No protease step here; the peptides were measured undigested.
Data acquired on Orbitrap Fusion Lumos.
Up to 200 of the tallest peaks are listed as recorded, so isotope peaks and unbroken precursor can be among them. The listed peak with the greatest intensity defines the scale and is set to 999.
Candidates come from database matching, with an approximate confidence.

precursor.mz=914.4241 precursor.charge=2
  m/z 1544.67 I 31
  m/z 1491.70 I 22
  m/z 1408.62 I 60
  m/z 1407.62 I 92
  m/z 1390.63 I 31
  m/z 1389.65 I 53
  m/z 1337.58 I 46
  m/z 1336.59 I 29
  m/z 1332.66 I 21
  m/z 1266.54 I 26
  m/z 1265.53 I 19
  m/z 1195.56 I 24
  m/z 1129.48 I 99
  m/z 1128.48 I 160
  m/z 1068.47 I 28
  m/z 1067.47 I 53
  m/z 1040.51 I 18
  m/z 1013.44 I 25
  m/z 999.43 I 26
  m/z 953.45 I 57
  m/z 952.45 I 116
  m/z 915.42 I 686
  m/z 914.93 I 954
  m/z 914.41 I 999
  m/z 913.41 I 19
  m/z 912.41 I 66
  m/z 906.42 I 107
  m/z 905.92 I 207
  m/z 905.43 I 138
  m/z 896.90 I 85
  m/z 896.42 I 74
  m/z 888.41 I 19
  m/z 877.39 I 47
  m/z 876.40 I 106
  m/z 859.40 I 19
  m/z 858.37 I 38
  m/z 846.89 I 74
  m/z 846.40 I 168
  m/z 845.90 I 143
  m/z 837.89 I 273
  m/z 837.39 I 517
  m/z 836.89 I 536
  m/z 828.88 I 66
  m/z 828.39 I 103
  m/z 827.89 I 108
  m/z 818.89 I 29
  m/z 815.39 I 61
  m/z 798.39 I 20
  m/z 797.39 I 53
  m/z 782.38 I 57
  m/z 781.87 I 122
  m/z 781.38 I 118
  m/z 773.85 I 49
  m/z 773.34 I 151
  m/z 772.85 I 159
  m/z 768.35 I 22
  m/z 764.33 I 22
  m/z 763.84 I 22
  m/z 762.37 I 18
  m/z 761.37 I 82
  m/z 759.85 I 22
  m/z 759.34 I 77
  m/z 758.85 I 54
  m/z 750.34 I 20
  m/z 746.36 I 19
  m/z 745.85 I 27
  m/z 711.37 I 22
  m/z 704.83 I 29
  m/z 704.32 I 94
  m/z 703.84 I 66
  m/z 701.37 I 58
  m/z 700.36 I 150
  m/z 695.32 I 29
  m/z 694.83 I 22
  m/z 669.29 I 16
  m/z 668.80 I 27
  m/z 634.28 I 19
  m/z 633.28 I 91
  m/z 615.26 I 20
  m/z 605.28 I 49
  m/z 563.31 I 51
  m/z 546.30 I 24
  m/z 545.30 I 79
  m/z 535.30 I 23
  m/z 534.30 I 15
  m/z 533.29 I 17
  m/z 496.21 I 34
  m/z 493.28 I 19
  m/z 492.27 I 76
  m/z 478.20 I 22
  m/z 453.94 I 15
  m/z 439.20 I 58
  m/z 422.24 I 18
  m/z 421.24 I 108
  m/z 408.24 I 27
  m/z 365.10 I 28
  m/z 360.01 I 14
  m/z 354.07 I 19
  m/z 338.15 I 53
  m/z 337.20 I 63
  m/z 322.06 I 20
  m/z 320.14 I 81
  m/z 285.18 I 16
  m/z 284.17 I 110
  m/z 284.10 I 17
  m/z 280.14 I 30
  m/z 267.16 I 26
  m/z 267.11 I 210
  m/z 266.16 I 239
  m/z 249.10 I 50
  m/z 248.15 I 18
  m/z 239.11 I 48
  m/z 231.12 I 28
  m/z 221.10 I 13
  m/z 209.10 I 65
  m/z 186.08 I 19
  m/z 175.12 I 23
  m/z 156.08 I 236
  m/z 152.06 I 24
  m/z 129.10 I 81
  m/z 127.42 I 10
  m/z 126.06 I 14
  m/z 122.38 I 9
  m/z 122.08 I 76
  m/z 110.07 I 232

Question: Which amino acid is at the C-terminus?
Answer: Residue: histidine (H).

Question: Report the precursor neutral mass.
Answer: M = (m/z − 1.00728) × 2 = 1826.834 Da.

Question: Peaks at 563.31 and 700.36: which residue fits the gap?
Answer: Subtraction gives 137.05, which matches the residue mass of histidine (H) (137.06).

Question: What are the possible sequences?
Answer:
#1 HEATGHKDHDHAAHKH, 0.99

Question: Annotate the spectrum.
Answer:
m/z 110.07: immonium H
m/z 156.08: y1
m/z 209.10: internal HA
m/z 239.11: a2
m/z 249.10: b2-18
m/z 266.16: y2-18
m/z 267.11: b2
m/z 267.16: y2-18 isotope
m/z 280.14: internal HAA
m/z 284.17: y2
m/z 285.18: y2 isotope
m/z 320.14: b3-18
m/z 337.20: internal AHK
m/z 338.15: b3
m/z 408.24: internal AAHK
m/z 421.24: y3
m/z 422.24: y3 isotope
m/z 439.20: b4
m/z 478.20: b5-18
m/z 492.27: y4
m/z 493.28: y4 isotope
m/z 496.21: b5
m/z 563.31: y5
m/z 605.28: a6
m/z 615.26: b6-18
m/z 633.28: b6
m/z 634.28: b6 isotope
m/z 668.80: b12(2+)
m/z 700.36: y6
m/z 701.37: y6 isotope
m/z 704.32: b13(2+)
m/z 704.83: b13(2+) isotope
m/z 745.85: y13(2+)
m/z 746.36: y13(2+) isotope
m/z 761.37: b7
m/z 763.84: b14-18(2+)
m/z 764.33: b14-17(2+)
m/z 772.85: b14(2+)
m/z 773.34: b14(2+) isotope
m/z 773.85: b14(2+) 2nd isotope
m/z 781.38: y14(2+)
m/z 781.87: y14(2+) isotope
m/z 782.38: y14(2+) 2nd isotope
m/z 797.39: y7-18
m/z 798.39: y7-18 isotope
m/z 815.39: y7
m/z 827.89: b15-18(2+)
m/z 828.39: b15-18(2+) isotope
m/z 828.88: b15-18(2+) 2nd isotope
m/z 836.89: b15(2+)
m/z 837.39: b15(2+) isotope
m/z 837.89: b15(2+) 2nd isotope
m/z 845.90: y15(2+)
m/z 846.40: y15(2+) isotope
m/z 846.89: y15(2+) 2nd isotope
m/z 858.37: b8-18
m/z 876.40: b8
m/z 877.39: b8 isotope
m/z 905.43: precursor-18(2+)
m/z 905.92: precursor-17(2+)
m/z 906.42: precursor-17(2+) isotope
m/z 952.45: y8
m/z 953.45: y8 isotope
m/z 1013.44: b9
m/z 1067.47: y9
m/z 1068.47: y9 isotope
m/z 1128.48: b10
m/z 1129.48: b10 isotope
m/z 1195.56: y10
m/z 1265.53: b11
m/z 1266.54: b11 isotope
m/z 1336.59: b12
m/z 1337.58: b12 isotope
m/z 1389.65: y12
m/z 1407.62: b13
m/z 1408.62: b13 isotope
m/z 1544.67: b14